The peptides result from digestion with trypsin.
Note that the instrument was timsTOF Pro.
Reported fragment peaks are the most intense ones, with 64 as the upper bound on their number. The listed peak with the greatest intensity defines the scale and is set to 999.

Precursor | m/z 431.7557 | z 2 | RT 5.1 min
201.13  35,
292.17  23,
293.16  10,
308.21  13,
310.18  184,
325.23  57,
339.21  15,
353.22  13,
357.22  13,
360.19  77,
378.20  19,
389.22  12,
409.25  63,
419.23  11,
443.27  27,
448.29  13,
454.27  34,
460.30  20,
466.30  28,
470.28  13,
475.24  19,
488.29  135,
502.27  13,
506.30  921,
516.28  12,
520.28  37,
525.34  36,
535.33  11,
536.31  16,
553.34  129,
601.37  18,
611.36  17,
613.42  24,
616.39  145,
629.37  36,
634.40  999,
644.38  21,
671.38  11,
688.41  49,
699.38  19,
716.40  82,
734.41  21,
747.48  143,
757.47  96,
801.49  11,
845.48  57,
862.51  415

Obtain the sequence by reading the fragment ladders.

Charge 2+ and m/z 431.7557 put the neutral mass of the precursor at 861.497 Da.

Reading the y ions from the C-terminus, with water plus a proton (19.018) as the start:
y2 310.18: +291.16 = possibly K + Y
y3 409.25: +99.07 = V
y4 506.30: +97.05 = P
y5 634.40: +128.10 = K
y6 747.48: +113.08 = L/I
What is left from the last y ion to MH+: 115.02 = D

For the b series, read from the N-terminus and start from a proton (1.007):
b ion 357.22: +356.21 = an unassigned stretch
b ion 454.27: +97.05 = P
b ion 553.34: +99.07 = V
b ion 716.40: +163.06 = Y
From the last b ion to the whole peptide (MH+ - H2O): 128.09 = K

Matched to DIKPVYK, 861.496 Da calc. The steps do not tell L from I, so the letters chosen there are not shown by the ladders.

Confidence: confident
Fragment assignments:
310.18,y2
409.25,y3
506.30,y4
634.40,y5
747.48,y6
357.22,b3
454.27,b4
553.34,b5
716.40,b6
292.17,y2-H2O
488.29,y4-H2O
339.21,b3-H2O
535.33,b5-H2O
536.31,b5-NH3
699.38,b6-NH3
525.34,a5
688.41,a6
862.51,precursor
325.23,int. KPV
360.19,int. PVY